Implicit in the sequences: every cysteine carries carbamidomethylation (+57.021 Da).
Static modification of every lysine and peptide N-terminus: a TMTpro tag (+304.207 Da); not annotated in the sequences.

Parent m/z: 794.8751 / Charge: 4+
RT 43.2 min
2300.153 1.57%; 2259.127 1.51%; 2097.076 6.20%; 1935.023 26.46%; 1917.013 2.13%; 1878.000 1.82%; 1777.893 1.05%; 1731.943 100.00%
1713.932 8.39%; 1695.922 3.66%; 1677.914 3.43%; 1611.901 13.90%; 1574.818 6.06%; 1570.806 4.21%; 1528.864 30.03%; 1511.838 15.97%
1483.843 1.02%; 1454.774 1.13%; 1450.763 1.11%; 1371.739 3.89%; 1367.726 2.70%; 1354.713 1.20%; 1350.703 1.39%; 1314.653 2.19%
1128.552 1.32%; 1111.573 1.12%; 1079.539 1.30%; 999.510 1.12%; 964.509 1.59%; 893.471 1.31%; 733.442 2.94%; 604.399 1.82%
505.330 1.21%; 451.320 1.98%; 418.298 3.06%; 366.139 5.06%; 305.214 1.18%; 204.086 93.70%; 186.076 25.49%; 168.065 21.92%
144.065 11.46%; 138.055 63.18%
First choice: LSVECAN(HexNAc5Hex3Fuc1)K
Assignment confidence: 90%
Monoisotopic mass: 3175.4709 Da | Precursor error: +0.1 ppm | Matched intensity: 84% | Bonds covered: 7 of 7 | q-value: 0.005 | Species: Rattus norvegicus | Neutral mass: 3175.471 Da | Order not fixed by the main ion series: none
Fragment annotation:
138.055  ox HexNAc fragment
144.065  ox HexNAc fragment
168.065  ox HexNAc-2H2O
186.076  ox HexNAc-H2O
204.086  ox HexNAc
305.214  tag ion
366.139  ox HexHexNAc
418.298  b(1)
451.320  y(1)
505.330  b(2)
604.399  b(3)
733.442  b(4)
893.471  b(5)
964.509  b(6)
1111.573  y(7)
1528.864  Y0
1731.943  Y1
1878.000  Y1+Fuc
1935.023  Y2
2097.076  Y3
2259.127  Y4

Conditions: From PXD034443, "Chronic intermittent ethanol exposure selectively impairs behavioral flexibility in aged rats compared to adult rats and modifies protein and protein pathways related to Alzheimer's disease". The origin of the sample is Rattus norvegicus. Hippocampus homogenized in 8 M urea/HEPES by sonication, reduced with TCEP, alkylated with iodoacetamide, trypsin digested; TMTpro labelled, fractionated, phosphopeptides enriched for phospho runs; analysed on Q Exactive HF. Proteins were proteolysed with trypsin. The data come from Q Exactive HF.